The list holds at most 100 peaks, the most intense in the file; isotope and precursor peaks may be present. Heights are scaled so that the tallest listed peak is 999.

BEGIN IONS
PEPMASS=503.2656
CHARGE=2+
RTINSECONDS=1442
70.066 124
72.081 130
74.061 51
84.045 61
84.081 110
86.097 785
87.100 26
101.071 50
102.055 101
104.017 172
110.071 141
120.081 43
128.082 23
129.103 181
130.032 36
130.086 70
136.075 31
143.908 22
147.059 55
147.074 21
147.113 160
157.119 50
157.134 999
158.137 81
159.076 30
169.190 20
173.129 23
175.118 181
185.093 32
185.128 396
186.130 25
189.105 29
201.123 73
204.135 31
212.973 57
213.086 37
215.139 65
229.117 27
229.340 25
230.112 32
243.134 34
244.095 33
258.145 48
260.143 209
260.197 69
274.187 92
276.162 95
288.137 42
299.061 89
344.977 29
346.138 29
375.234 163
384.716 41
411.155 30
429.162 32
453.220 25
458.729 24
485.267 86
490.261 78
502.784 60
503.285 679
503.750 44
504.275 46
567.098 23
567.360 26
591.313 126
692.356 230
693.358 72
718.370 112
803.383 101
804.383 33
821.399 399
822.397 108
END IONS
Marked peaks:
ion	m/z
y1	175.118
y3	375.234
y4	490.261
y5	591.313
y6	692.356
y7	821.399
b2	185.128
y7-H2O	803.383
a2	157.134
internal-VT-CO	173.129
internal-VT	201.123
internal-IE-CO	215.139
internal-IE	243.134
immonium V	72.081
immonium T	74.061
immonium E-H2O	84.045
immonium L/I	86.097
immonium E	102.055
immonium L/I isotope	87.100
a2 isotope	158.137
b2 isotope	186.130
y6 isotope	693.358
y7-H2O isotope	804.383
y7 isotope	822.397
Proposed sequence: AIETTDVTR [high]
PTMs: none; Elemental formula: C41H72N12O17; Calculated monoisotopic mass: 1004.5138 Da; Precursor mass error: +2.8 ppm; Share of listed intensity explained: 55%; Backbone bonds with an ion: 6 of 8; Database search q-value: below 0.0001; Protein match: Ubiquitin carboxyl-terminal hydrolase 47 (USP47, A0A3Q1NK97); Species: Bos taurus; Precursor neutral mass: 1004.517 Da

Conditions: Taxonomy: Bos taurus. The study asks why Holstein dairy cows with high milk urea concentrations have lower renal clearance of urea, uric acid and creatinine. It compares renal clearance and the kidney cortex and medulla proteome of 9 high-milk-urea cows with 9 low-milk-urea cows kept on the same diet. Recorded for this sample: strain: German Holstein; material: kidney cortex and medulla; medium: total mixed ration, 15% crude protein. The protease used was trypsin. Measurements were performed with Q Exactive HF as the instrument.